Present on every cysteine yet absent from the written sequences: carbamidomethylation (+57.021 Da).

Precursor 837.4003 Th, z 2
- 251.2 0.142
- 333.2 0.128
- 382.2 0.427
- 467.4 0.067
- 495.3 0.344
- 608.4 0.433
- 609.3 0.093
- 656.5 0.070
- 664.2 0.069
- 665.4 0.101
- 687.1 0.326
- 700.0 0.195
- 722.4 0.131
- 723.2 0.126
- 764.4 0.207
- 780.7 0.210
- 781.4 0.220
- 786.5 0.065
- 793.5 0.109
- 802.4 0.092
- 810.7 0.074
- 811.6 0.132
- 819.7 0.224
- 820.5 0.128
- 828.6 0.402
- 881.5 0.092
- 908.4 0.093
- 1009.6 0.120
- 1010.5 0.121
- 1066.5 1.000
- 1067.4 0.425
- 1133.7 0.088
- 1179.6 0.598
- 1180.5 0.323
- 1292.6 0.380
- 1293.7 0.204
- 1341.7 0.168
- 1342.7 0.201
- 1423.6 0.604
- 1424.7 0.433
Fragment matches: 333.2 is y2 +WK, 664.2 is y5 +ESD, 793.5 is y6 +E, 908.4 is y7 +D, 1009.6 is y8 +T, 1066.5 is y9 +G, 1179.6 is y10 +I, 1292.6 is y11 +I, 1423.6 is y12 +M, 251.2 is b2 +IH, 382.2 is b3 +M, 495.3 is b4 +I, 608.4 is b5 +I, 665.4 is b6 +G, 881.5 is b8 +TD, 1010.5 is b9 +E, 1341.7 is b12 +ESD, 764.4 is b13 2+ +W, 467.4 is a4, 828.6 is precursor-H2O 2+, 609.3 is b5 isotope, 1067.4 is y9 isotope, 1180.5 is y10 isotope, 1293.7 is y11 isotope, 1424.7 is y12 isotope
Leading candidate: IHMIIGTDEESDWK
Match confidence: very likely, 90%
Monoisotopic mass: 1672.7767 Da; Mass error: +5.6 ppm; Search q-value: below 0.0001; From protein: Putative dipeptidase SAV1751 (SAV1751, Q7A2R1); Protein's organism: Staphylococcus aureus; Stretches of unproven order: I1-H2, E10-D12

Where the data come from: The material is from Staphylococcus aureus subsp. aureus str. Newman. Experimental condition: strain: Newman; material: cells; medium: chemically defined medium without methionine; treatment: methionine addition after methionine deprivation; dose: 10 mM methionine; time: 240 min after methionine addition; method: Orbitrap Elite, label-free. Enzymatic digestion was performed using trypsin. Method used for fragmentation: CID. MS2 resolution: low (0.5 m/z tolerance).